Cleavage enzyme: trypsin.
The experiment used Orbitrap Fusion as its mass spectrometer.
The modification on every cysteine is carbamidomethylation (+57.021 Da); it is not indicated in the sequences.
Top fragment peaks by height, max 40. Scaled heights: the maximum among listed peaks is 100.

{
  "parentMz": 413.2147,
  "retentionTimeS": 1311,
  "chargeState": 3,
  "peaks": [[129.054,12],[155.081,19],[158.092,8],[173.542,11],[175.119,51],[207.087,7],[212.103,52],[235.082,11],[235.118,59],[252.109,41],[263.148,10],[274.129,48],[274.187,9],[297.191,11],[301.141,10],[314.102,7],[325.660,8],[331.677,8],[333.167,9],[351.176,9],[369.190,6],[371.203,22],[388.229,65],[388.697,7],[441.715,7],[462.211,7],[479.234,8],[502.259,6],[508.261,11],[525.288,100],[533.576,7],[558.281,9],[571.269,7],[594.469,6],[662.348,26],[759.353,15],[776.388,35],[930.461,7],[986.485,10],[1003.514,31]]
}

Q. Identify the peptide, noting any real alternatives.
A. {"HPGGLNHHNVR": "99%"}

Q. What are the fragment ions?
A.
* 175.119 = y1+
* 274.187 = y2+
* 388.229 = y3+
* 525.288 = y4+
* 263.148 = y4++
* 662.348 = y5+
* 331.677 = y5++
* 776.388 = y6+
* 388.697 = y6++
* 1003.514 = y9+
* 502.259 = y9++
* 235.118 = b2+
* 158.092 = y1-NH3+
* 371.203 = y3-NH3+
* 508.261 = y4-NH3+
* 986.485 = y9-NH3+
* 274.129 = b3-H2O+
* 558.281 = b6-H2O+
* 155.081 = int(PG)
* 212.103 = int(PGG)
* 252.109 = int(NH)
* 351.176 = int(HNV)